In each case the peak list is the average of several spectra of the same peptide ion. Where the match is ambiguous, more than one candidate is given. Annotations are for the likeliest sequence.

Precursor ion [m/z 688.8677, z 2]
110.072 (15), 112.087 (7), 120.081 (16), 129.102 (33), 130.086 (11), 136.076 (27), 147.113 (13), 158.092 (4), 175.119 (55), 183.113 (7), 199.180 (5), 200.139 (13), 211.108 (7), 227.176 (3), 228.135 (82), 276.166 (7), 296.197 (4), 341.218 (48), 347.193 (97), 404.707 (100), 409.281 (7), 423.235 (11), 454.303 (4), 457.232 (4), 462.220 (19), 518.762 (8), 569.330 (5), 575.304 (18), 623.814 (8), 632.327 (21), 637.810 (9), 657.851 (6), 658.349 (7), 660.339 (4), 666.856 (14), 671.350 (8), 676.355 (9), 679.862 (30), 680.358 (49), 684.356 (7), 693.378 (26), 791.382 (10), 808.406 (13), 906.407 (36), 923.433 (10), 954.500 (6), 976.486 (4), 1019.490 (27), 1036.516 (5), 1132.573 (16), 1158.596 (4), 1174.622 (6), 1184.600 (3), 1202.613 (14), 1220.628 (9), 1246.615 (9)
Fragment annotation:
  175.119 y1
  276.166 y2
  423.235 y3
  693.378 y5
  347.193 y5^2
  808.406 y6
  404.707 y6^2
  923.433 y7
  462.220 y7^2
  1036.516 y8
  518.762 y8^2
  575.304 y9^2
  632.327 y10^2
  228.135 b2
  341.218 b3
  454.303 b4
  569.330 b5
  684.356 b6
  954.500 b8
  1202.613 b10
  158.092 y1-17
  676.355 y5-17
  791.382 y6-17
  906.407 y7-17
  1019.490 y8-17
  1132.573 y9-17
  1246.615 y10-17
  623.814 y10-17^2
  211.108 b2-17
  1184.600 b10-18
  200.139 a2
  1174.622 a10
  679.862 prec-18^2
  680.358 prec-17^2
  199.180 LL-28 internal
  227.176 LL internal
  457.232 LLDD internal
  112.087 Imm-R-17
  120.081 Imm-F
Assignment: INLLDDNRFTR
ID confidence: high
Elemental formula: C59H97N19O19 | Calculated monoisotopic mass: 1375.7208 Da | Order not shown by the fragments: N7-R8

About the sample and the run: Organism(s): Escherichia coli. Fragmented using HCD.